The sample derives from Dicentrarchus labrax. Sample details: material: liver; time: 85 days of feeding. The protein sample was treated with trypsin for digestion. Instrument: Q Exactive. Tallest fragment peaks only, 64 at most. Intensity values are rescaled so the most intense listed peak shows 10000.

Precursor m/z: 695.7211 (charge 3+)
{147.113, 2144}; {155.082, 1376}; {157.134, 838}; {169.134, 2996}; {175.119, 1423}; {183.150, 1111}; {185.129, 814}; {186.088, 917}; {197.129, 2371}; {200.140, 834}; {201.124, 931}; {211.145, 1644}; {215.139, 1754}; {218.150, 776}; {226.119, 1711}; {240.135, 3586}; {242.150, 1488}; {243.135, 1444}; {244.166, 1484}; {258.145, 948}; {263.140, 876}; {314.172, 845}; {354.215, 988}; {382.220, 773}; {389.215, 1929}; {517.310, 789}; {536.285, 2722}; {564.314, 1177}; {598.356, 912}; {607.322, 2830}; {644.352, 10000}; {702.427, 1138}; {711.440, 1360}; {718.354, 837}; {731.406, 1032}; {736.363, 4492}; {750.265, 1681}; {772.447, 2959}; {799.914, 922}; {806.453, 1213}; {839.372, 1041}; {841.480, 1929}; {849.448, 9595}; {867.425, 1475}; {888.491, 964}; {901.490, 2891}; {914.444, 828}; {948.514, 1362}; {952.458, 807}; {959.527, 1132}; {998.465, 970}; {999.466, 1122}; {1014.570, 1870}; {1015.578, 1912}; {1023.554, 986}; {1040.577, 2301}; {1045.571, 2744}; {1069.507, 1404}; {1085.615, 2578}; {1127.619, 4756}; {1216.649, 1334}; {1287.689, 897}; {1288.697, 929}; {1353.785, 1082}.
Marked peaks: 147.113 -> y(1), 218.150 -> y(2), 389.215 -> y(4), 536.285 -> y(5), 607.322 -> y(6), 736.363 -> y(7), 849.448 -> y(8), 948.514 -> y(9), 1045.571 -> y(10), 598.356 -> b(5), 711.440 -> b(6), 1040.577 -> b(9), 200.140 -> y(2)-H2O, 201.124 -> y(2)-NH3, 718.354 -> y(7)-H2O, 211.145 -> b(2)-NH3, 1023.554 -> b(9)-NH3, 731.406 -> b(13)-NH3 2+, 314.172 -> internal-LEA
Candidates, best first:
  VKEQLLQSNPVLEAFGNAK 0.90
Elemental formula: C93H153N25O29; Monoisotopic mass: 2084.1266 Da; Precursor mass error: +7.1 ppm; Intensity explained: 34%; Backbone bonds with an ion: 11 of 18; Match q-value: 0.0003; From protein: Unconventional myosin-Ib (myo1b, A0A8C4HEV1); Protein positions: 135-153; Organism: Dicentrarchus labrax; Precursor neutral mass: 2084.141 Da; Residues the ladder does not order: V1-L5, Q7-N9, G16-N17